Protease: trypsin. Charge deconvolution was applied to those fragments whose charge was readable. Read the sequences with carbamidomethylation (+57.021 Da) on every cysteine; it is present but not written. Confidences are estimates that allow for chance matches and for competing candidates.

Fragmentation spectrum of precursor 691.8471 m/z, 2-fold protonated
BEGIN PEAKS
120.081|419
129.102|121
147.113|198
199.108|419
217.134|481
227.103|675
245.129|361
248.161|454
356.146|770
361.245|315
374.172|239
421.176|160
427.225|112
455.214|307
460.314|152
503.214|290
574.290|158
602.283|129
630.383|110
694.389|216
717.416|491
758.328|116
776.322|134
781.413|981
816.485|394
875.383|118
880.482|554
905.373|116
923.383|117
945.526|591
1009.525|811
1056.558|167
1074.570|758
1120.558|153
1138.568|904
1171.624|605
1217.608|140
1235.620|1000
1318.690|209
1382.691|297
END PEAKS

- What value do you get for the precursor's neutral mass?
  1381.680 Da, i.e. (m/z − 1.00728) × 2.

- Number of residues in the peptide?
  Its length is 12 residues.

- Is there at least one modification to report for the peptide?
  Yes, report oxidation on M8.

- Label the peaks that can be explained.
  - 147.113: y1 +K
- 248.161: y2 +T
- 361.245: y3 +L
- 460.314: y4 +V
- 781.413: y7 +SSM[Oxidation]
- 880.482: y8 +V
- 1009.525: y9 +E
- 1138.568: y10 +E
- 1235.620: y11 +P
- 245.129: b2 +FP
- 374.172: b3 +E
- 503.214: b4 +E
- 602.283: b5 +V
- 923.383: b8 +SSM[Oxidation]
- 129.102: y1-H2O
- 630.383: y6-CH4SO
- 717.416: y7-CH4SO
- 816.485: y8-CH4SO
- 945.526: y9-CH4SO
- 1074.570: y10-CH4SO
- 1120.558: y10-H2O
- 1171.624: y11-CH4SO
- 1217.608: y11-H2O
- 905.373: b8-H2O
- 217.134: a2
- 574.290: a5
- 1382.691: p
- 199.108: PE-CO internal
- 227.103: PE internal
- 356.146: PEE internal
- 421.176: VSSM[Oxidation] internal
- 455.214: PEEV internal
- 120.081: imm(F)

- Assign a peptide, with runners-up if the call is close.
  {"FPEEVSSM[Oxidation]VLTK": "99%"}

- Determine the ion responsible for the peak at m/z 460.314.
  m/z 460.314 is y4: the last 4 residues (VLTK), charge 1+.